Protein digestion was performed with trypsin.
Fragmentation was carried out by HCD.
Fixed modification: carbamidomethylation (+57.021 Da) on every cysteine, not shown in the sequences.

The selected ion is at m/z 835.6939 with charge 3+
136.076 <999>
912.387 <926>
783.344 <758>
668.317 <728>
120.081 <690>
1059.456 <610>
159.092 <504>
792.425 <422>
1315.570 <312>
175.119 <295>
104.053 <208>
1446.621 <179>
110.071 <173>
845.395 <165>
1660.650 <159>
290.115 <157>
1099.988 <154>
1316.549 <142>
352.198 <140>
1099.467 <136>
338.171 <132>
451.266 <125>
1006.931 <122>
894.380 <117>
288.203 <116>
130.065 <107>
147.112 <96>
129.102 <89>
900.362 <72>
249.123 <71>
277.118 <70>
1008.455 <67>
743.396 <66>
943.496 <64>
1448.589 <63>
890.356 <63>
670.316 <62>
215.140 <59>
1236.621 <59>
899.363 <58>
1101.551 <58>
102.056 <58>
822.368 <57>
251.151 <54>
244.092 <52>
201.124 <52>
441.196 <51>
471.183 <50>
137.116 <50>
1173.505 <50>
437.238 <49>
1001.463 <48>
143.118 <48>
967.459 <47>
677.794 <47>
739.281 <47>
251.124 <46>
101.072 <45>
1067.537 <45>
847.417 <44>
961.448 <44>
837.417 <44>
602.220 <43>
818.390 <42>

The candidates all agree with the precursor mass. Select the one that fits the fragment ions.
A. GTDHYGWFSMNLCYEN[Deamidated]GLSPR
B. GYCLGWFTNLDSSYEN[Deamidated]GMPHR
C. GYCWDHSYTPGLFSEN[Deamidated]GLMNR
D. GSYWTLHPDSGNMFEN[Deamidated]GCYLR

The answer is GSYWTLHPDSGNMFEN[Deamidated]GCYLR, option D. Ion matches (b and y): 1 for A, 2 for B, 2 for C and 13 for D.

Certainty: confident, 99%
What each peak is:
175.119 y1
288.203 y2
451.266 y3
668.317 y5
783.344 y6
912.387 y7
1059.456 y8
1448.589 y12
899.363 y15++
1099.467 y18++
845.395 b7
1315.570 b12
1446.621 b13
894.380 y7-H2O
890.356 y15-H2O++
290.115 b3-H2O
215.140 int. TL
249.123 int. FE-CO
251.151 int. LH
277.118 int. FE
352.198 int. TLH
471.183 int. PDSGN
602.220 int. PDSGNM
102.056 Imm-E
104.053 Imm-M
110.071 Imm-H
120.081 Imm-F
136.076 Imm-Y
159.092 Imm-W